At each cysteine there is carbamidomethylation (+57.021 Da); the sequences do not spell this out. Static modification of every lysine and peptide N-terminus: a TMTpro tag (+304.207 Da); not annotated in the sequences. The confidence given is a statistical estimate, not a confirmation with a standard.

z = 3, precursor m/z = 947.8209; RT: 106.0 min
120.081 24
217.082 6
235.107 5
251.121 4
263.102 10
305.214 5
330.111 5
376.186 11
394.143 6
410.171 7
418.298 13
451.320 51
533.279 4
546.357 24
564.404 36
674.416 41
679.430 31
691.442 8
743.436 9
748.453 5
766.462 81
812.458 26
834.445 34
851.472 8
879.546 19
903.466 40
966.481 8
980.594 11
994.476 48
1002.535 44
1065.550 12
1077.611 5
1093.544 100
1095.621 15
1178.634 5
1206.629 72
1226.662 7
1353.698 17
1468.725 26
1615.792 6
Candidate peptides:
1) LQQCCVIFDFMDTLSDLK [0.99]
Modifications: only the fixed ones; Error: +0.0 ppm; Share of listed intensity explained: 83%; Backbone bonds with an ion: 17 of 17; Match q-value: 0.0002; Species: Rattus norvegicus; Measured neutral mass: 2840.441 Da; Order taken from the database: none
Peak annotations: {"y1": 451.320, "y2": 564.404, "y3": 679.430, "y4": 766.462, "y5": 879.546, "y6": 980.594, "y7": 1095.621, "y8": 1226.662, "b1": 418.298, "b2": 546.357, "b3": 674.416, "b4": 834.445, "b5": 994.476, "b6": 1093.544, "b7": 1206.629, "b8": 1353.698, "b9": 1468.725, "b10": 1615.792, "y4-H2O": 748.453, "y7-H2O": 1077.611, "a5": 966.481, "a6": 1065.550, "a7": 1178.634, "int. DT": 217.082, "int. FD-CO": 235.107, "int. FD": 263.102, "int. IFD": 376.186, "int. DFM": 394.143, "int. FDF": 410.171, "immonium F": 120.081, "intact tag": 305.214}

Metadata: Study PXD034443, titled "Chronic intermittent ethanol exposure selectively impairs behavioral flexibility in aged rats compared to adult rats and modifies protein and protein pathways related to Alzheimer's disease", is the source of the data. Taxon: Rattus norvegicus. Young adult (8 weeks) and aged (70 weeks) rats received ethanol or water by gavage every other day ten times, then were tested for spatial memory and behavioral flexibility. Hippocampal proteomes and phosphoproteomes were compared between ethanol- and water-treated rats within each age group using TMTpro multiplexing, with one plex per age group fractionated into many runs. The proteins were cleaved with trypsin. Instrument | Q Exactive HF.